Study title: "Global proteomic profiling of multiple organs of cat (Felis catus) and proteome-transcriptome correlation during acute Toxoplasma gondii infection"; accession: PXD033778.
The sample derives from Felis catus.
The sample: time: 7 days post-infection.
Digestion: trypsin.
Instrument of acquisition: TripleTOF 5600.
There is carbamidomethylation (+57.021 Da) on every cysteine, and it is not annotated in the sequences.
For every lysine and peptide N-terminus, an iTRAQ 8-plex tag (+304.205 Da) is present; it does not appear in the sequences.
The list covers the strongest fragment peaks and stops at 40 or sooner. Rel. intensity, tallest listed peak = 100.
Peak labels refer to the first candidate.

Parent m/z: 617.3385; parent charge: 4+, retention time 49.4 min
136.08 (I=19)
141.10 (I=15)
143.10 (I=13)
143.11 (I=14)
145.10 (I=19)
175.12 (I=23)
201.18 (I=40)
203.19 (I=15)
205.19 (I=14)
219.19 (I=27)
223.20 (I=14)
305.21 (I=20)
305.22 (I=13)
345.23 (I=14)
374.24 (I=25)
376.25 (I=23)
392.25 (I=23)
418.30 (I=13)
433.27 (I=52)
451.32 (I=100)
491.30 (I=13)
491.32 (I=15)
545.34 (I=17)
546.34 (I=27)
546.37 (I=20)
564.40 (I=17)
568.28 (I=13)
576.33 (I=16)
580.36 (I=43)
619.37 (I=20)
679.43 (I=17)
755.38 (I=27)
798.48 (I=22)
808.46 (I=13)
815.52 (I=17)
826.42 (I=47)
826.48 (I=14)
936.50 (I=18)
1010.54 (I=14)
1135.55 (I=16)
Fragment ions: 451.32 -> y1, 580.36 -> y2, 679.43 -> y3, 376.25 -> b1, 755.38 -> b4, 826.42 -> b5, 1010.54 -> b7, 136.08 -> immonium Y
Sequence: AYSEALAAFGNGALFVEK
How sure: 0.90
Elemental formula: C100[13C]14H176N26[15N]2O32 | Theoretical neutral mass: 2465.3416 Da | Backbone bonds with an ion: 7 of 17 | Source protein: pyruvate carboxylase (PC, A0ABI8ASF2) | Observed mass: 2465.325 Da | Order taken from the database: Y2-E4, L6-A7, A8-F15